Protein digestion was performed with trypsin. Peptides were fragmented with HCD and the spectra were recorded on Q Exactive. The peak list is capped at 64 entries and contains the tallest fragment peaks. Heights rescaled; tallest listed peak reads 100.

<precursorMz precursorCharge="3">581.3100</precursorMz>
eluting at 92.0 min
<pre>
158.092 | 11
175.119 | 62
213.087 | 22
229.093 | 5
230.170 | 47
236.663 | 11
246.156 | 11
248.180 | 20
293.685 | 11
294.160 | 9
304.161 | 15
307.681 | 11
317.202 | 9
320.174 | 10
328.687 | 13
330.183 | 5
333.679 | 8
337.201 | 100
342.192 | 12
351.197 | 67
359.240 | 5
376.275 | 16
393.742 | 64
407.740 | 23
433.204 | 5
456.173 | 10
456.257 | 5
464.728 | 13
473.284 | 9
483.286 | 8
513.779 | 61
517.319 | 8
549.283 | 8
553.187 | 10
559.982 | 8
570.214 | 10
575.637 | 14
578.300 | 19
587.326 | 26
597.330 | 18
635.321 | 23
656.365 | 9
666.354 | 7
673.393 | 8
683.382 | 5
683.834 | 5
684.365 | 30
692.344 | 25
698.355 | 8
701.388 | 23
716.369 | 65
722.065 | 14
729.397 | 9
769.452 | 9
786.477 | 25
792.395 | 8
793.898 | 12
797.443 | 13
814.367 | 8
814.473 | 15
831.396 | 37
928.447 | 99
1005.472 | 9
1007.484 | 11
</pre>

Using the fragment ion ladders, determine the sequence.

The neutral mass of the precursor (m/z 581.3100, 3+) is 1740.908 Da.

Start at 19.018 (water plus a proton) and follow the y series from the C-terminus:
y1 175.119: +156.101 = R
y2 246.156: +71.037 = A
y3 359.240: +113.084 = L/I
y4 473.284: +114.044 = N
y5 587.326: +114.042 = N
y6 716.369: +129.043 = E
y7 831.396: +115.027 = D
y8 928.447: +97.051 = P
The gap from the last y ion to the whole peptide (MH+) is 813.47, which corresponds to a stretch that the mass alone does not identify

Starting from a proton (1.007), the b series reads from the N-terminus:
b 701.388: +700.381 = a stretch that the mass alone does not identify
b 814.473: +113.085 = L/I

Reading, N- to C-terminus: {700.381}LPDENNLAR (unresolved stretches are given as masses). I and L are not distinguished.

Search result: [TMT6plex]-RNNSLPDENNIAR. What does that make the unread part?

- [TMT6plex]-RNNS: calculated 700.382, observed 700.381
Whole peptide: calculated 1740.907 Da, measured 1740.908.

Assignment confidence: 99%
Identified fragments: {"y1-NH3": 158.092, "y1": 175.119, "int PD": 213.087, "int NN": 229.093, "whole tag": 230.170, "y2": 246.156, "b3²⁺": 307.681, "b4-H2O²⁺": 342.192, "b4²⁺": 351.197, "y3": 359.240, "b5²⁺": 407.740, "int PDEN": 456.173, "y4-NH3": 456.257, "y8²⁺": 464.728, "y4": 473.284, "b2-NH3": 483.286, "b7²⁺": 513.779, "int PDENN": 570.214, "precursor-NH3³⁺": 575.637, "b8²⁺": 578.300, "y5": 587.326, "b3-NH3": 597.330, "b9²⁺": 635.321, "a4": 673.393, "b4-H2O": 683.382, "b10-NH3²⁺": 683.834, "b4-NH3": 684.365, "b10²⁺": 692.344, "y6-H2O": 698.355, "b4": 701.388, "y6": 716.369, "a5": 786.477, "b5-NH3": 797.443, "y7-NH3": 814.367, "b5": 814.473, "y7": 831.396, "y8": 928.447}